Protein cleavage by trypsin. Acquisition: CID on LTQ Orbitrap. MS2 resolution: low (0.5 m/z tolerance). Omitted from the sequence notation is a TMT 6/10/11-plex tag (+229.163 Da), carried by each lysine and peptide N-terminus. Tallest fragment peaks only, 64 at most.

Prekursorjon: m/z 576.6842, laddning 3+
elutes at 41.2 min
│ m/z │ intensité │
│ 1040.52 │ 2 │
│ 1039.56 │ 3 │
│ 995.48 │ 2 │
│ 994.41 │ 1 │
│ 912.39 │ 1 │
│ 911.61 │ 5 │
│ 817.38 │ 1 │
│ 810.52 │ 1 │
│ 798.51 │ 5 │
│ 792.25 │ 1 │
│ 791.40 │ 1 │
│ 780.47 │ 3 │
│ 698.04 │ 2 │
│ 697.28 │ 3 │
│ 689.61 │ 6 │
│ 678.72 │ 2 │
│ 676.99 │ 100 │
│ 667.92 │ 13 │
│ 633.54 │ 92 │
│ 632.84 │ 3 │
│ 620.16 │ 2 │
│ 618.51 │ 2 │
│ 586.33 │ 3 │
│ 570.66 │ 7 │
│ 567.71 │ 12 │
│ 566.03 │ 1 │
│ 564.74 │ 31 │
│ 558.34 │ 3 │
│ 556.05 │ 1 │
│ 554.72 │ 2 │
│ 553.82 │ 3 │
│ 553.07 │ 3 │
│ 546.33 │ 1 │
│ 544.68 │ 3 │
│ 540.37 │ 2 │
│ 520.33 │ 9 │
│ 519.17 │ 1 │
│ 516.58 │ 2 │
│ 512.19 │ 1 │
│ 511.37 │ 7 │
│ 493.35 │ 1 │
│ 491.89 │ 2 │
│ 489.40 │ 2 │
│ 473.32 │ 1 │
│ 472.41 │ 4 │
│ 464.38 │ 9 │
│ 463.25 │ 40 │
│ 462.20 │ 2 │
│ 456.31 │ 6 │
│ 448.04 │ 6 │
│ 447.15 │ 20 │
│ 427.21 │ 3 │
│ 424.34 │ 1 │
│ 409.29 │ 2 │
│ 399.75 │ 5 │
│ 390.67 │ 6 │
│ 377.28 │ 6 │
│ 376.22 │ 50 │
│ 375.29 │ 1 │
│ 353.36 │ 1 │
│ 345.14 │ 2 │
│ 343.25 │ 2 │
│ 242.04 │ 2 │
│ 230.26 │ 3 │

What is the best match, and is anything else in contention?
QNPQTLQLISK - very high, 99%

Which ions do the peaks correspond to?
y1 = 376.22, y1 iso1 = 377.28, b5²⁺ = 399.75, b6-H2O²⁺ = 447.15, b6²⁺ = 456.31, y2 = 463.25, y2 iso1 = 464.38, b2 = 472.41, b2 iso1 = 473.32, b7-H2O²⁺ = 511.37, b7²⁺ = 520.33, b8-H2O²⁺ = 567.71, b9²⁺ = 633.54, b10-H2O²⁺ = 667.92, b10²⁺ = 676.99, y4 = 689.61, b4 = 697.28, b5-H2O = 780.47, b5 = 798.51, b6 = 911.61, b7 = 1039.56, b7 iso1 = 1040.52

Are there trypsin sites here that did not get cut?
There are none.

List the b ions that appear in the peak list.
b2, b4, b5, b6, b7, b9 and b10.

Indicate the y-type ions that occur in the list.
y1, y2 and y4.

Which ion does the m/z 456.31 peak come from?
That's b6²⁺ at m/z 456.31, in other words the first 6 residues (QNPQTL), charge 2+.